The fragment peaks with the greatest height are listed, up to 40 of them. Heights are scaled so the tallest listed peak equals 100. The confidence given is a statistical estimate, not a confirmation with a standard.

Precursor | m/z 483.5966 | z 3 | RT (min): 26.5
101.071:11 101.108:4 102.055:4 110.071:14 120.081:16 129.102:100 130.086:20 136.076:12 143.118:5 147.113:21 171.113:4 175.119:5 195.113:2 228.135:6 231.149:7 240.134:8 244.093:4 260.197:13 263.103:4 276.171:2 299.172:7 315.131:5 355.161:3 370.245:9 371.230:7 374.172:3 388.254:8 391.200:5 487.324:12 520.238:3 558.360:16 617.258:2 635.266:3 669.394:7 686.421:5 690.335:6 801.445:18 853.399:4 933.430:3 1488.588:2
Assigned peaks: 147.113: y1; 260.197: y2; 388.254: y3; 487.324: y4; 558.360: y5; 686.421: y6; 801.445: y7; 276.171: b2; 391.200: b3; 520.238: b4; 129.102: y1-H2O; 130.086: y1-NH3; 370.245: y3-H2O; 371.230: y3-NH3; 669.394: y6-NH3; 374.172: b3-NH3; 101.108: a1; 143.118: AV-CO internal; 171.113: AV internal; 228.135: VQ internal; 244.093: DQ internal; 263.103: FD internal; 299.172: QAV internal; 315.131: DQA internal; 101.071: immonium Q; 102.055: immonium E; 120.081: immonium F
Candidate peptides:
* KFDEKDQAVQLK (0.99)
Modifications: none
Monoisotopic mass: 1447.7671 Da
Intensity explained: 82%
Backbone bonds with an ion: 10 of 11
Source protein: Sm 20.8 (Sm 20.8, P91804)

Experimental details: The sample was taken from Schistosoma mansoni. Recorded for this sample: material: esophageal fragment; time: adult, 45 days after mouse infection. Proteins were cut into peptides with trypsin.